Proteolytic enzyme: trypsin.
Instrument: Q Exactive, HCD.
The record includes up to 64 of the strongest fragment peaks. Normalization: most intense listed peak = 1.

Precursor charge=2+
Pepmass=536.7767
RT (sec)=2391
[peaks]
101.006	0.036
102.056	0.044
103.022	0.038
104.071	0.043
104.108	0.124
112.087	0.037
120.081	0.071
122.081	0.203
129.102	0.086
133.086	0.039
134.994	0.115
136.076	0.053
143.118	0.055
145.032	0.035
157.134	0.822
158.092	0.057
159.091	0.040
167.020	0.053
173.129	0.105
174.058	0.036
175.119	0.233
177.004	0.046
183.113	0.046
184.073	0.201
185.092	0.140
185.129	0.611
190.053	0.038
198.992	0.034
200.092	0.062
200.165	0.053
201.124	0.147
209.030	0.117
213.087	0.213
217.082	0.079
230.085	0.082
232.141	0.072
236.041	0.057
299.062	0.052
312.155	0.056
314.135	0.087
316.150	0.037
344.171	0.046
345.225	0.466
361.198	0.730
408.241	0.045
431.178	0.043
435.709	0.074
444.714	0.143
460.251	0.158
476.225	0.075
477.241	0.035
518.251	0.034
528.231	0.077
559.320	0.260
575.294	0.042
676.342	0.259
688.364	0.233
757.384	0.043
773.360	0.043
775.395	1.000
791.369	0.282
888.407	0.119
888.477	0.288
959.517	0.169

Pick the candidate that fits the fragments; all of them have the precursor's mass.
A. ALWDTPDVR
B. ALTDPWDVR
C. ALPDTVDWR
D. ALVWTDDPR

C
The b and y ion matches total 4 for A, 5 for B, 8 for C and 4 for D.

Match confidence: 99%
Assigned peaks: 112.087 = R-NH3 immonium, 157.134 = a2, 158.092 = y1-NH3, 159.091 = W immonium, 175.119 = y1, 185.129 = b2, 314.135 = int PDT, 316.150 = int DTV, 344.171 = y2-NH3, 361.198 = y2, 431.178 = int DTVD, 435.709 = y7-H2O^2, 444.714 = y7^2, 476.225 = y3, 528.231 = int PDTVD, 575.294 = y4, 676.342 = y5, 773.360 = y6-H2O, 791.369 = y6